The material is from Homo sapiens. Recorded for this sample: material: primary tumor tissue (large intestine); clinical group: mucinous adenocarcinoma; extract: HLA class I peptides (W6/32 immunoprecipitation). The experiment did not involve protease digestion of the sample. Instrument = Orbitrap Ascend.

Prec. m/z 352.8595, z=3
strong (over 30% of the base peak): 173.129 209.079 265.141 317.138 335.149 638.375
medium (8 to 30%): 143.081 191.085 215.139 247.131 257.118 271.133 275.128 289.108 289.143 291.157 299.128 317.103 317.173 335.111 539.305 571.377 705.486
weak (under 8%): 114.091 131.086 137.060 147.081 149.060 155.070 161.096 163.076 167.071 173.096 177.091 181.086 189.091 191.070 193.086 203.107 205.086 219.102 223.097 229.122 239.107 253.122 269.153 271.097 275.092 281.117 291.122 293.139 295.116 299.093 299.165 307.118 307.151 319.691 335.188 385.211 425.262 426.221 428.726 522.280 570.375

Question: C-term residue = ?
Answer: Leucine or isoleucine (L/I)

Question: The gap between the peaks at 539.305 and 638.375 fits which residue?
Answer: Observed 99.070, residue mass 99.068, matched to valine (V).

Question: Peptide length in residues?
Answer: Residues: 9.

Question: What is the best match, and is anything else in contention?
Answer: SLSMVNHRL - very high

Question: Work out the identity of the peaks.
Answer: 114.09 [y1-H2O], 173.13 [a2], 319.69 [y5++], 385.21 [y6++], 425.26 [y3], 428.73 [y7++], 522.28 [y4-NH3], 539.31 [y4], 638.38 [y5]

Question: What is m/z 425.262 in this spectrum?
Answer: The peak at m/z 425.262 is assigned to y3, which represents the last 3 residues (HRL), charge 1+.

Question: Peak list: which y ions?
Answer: y3, y4, y5, y6 and y7.